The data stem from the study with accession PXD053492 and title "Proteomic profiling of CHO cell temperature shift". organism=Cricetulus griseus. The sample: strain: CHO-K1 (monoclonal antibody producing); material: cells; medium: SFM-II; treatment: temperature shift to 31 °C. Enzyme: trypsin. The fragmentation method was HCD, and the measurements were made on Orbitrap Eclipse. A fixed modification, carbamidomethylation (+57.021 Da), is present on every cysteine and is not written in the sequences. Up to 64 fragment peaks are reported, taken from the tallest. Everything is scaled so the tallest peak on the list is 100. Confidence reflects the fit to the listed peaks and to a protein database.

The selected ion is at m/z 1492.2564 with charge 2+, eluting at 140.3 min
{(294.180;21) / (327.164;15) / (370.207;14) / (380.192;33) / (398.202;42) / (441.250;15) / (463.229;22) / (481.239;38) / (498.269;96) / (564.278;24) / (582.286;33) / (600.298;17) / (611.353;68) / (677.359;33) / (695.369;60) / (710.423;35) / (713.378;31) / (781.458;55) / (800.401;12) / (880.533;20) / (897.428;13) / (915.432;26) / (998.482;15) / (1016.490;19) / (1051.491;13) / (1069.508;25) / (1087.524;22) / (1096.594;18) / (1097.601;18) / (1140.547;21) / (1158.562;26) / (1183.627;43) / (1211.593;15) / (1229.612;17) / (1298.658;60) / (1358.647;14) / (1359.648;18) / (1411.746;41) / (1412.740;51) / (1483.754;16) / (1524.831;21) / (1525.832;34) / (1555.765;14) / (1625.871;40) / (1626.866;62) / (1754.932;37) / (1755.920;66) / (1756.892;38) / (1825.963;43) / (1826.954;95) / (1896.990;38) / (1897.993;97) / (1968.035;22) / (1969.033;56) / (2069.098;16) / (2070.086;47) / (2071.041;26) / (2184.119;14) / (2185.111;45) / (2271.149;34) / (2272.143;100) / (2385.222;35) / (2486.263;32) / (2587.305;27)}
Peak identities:
| m/z | ion |
|---|---|
| 294.180 | y2 +FK |
| 441.250 | y3 +F |
| 498.269 | y4 +G |
| 611.353 | y5 +I |
| 710.423 | y6 +V |
| 781.458 | y7 +A |
| 880.533 | y8 +V |
| 1096.594 | y10 +SE |
| 1183.627 | y11 +S |
| 1298.658 | y12 +D |
| 1411.746 | y13 +I |
| 1524.831 | y14 +L |
| 1625.871 | y15 +T |
| 1754.932 | y16 +E |
| 1825.963 | y17 +A |
| 1896.990 | y18 +A |
| 1968.035 | y19 +A |
| 2069.098 | y20 +T |
| 2184.119 | y21 +D |
| 2271.149 | y22 +S |
| 327.164 | b4 |
| 398.202 | b5 +A |
| 600.298 | b7 +TT |
| 713.378 | b8 +L |
| 800.401 | b9 +S |
| 915.432 | b10 +D |
| 1016.490 | b11 +T |
| 1087.524 | b12 +A |
| 1158.562 | b13 +A |
| 1229.612 | b14 +A |
| 1358.647 | b15 +E |
| 2486.263 | b26 |
| 380.192 | b5-H2O |
| 481.239 | b6-H2O |
| 582.286 | b7-H2O |
| 695.369 | b8-H2O |
| 897.428 | b10-H2O |
| 998.482 | b11-H2O |
| 1069.508 | b12-H2O |
| 1140.547 | b13-H2O |
| 1211.593 | b14-H2O |
| 370.207 | a5 |
| 1483.754 | p-NH3++ |
| 1097.601 | y10 isotope |
| 1359.648 | b15 isotope |
| 1412.740 | y13 isotope |
| 1525.832 | y14 isotope |
| 1626.866 | y15 isotope |
Candidate: TGPAATTLSDTAAAETLIDSSEVAVIGFFK (prob. 0.99)
Precursor mass error: -3.1 ppm
Bond coverage: 23 of 29